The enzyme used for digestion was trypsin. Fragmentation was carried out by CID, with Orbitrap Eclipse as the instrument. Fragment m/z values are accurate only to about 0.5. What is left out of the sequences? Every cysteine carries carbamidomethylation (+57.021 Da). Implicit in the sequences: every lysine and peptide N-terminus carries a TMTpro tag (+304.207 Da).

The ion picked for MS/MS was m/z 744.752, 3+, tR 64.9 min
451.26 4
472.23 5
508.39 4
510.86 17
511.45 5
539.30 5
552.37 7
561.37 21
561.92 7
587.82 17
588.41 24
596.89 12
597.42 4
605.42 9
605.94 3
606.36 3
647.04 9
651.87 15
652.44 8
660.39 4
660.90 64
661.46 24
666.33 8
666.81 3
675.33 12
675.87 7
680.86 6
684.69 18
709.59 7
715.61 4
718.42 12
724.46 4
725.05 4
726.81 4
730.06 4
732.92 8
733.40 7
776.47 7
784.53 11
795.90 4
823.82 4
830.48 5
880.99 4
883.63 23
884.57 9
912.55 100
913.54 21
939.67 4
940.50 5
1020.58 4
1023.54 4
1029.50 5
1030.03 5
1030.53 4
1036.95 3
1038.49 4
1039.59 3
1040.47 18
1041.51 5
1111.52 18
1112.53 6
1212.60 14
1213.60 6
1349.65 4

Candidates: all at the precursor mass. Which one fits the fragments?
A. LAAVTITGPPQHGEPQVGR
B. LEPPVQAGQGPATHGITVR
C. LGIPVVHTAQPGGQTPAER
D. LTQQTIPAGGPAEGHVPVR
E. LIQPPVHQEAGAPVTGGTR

Answer: C, LGIPVVHTAQPGGQTPAER. Compare the matched b and y ions: 2 for A, 3 for B, 21 for C, 2 for D and 3 for E.

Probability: 0.99
Peaks accounted for:
y4+: 472.23
b8++: 561.37
b3+: 588.41
b9++: 596.89
b10-H2O++: 651.87
b10++: 660.90
y13-H2O++: 666.33
y13++: 675.33
b11++: 709.59
y14++: 725.05
b5+: 784.53
b14++: 830.48
b15++: 880.99
b6+: 883.63
b6+ M+1: 884.57
y9+: 912.55
y9+ M+1: 913.54
b18++: 1029.50
y10+: 1040.47
y10+ M+1: 1041.51
y11+: 1111.52
y11+ M+1: 1112.53
y12+: 1212.60
y12+ M+1: 1213.60
y13+: 1349.65